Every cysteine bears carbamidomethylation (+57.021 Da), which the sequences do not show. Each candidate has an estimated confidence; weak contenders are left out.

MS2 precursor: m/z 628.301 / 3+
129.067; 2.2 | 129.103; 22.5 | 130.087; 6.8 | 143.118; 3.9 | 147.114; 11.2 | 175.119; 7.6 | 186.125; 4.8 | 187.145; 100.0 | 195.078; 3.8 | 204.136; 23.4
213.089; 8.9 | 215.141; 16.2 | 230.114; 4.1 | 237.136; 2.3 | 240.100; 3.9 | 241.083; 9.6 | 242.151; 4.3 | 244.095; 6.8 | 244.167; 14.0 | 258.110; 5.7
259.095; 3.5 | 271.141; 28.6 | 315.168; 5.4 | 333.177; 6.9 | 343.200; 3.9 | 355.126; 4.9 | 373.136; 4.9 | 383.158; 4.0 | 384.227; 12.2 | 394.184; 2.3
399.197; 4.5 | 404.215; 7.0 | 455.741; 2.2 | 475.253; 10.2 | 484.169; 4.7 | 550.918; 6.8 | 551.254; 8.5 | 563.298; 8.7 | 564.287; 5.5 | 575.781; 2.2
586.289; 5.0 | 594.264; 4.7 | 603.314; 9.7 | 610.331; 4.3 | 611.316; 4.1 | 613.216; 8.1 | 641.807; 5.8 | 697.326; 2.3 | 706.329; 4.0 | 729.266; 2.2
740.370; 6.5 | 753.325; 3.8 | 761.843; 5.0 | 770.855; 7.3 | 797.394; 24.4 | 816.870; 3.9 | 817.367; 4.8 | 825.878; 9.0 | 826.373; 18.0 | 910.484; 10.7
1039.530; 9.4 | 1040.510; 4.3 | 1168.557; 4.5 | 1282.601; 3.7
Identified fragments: [(147.114, "y1"), (204.136, "y2"), (333.177, "y3"), (404.215, "y4"), (475.253, "y5"), (603.314, "y6"), (740.370, "y7"), (797.394, "y8"), (399.197, "y8++"), (910.484, "y9"), (455.741, "y9++"), (1039.530, "y10"), (1168.557, "y11"), (1282.601, "y12"), (641.807, "y12++"), (706.329, "y13++"), (770.855, "y14++"), (215.141, "b2"), (343.200, "b3"), (129.103, "y1-H2O"), (130.087, "y1-NH3"), (186.125, "y2-H2O"), (315.168, "y3-H2O"), (586.289, "y6-NH3"), (575.781, "y11-H2O++"), (761.843, "y14-H2O++"), (825.878, "y15-H2O++"), (697.326, "b6-H2O"), (826.373, "b7-H2O"), (187.145, "a2"), (230.114, "int(QE-CO)"), (240.100, "int(QE-H2O)"), (241.083, "int(EE-H2O)"), (242.151, "int(LQ)"), (244.095, "int(EN)"), (258.110, "int(QE)"), (259.095, "int(EE)"), (271.141, "int(QAA)"), (355.126, "int(EEN-H2O)"), (373.136, "int(EEN)"), (394.184, "int(GHQA)")]
Proposed sequence: TLQEENEEIGHQAAEGK - 99%
PTMs: none | Share of listed intensity explained: 76% | Backbone bonds with an ion: 15 of 16 | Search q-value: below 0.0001 | Stretches of unproven order: T1-L2

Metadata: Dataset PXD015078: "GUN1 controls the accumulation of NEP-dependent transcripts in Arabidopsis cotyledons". The sample was sourced from Arabidopsis thaliana. Digestion enzyme: trypsin. Instrument | Q Exactive.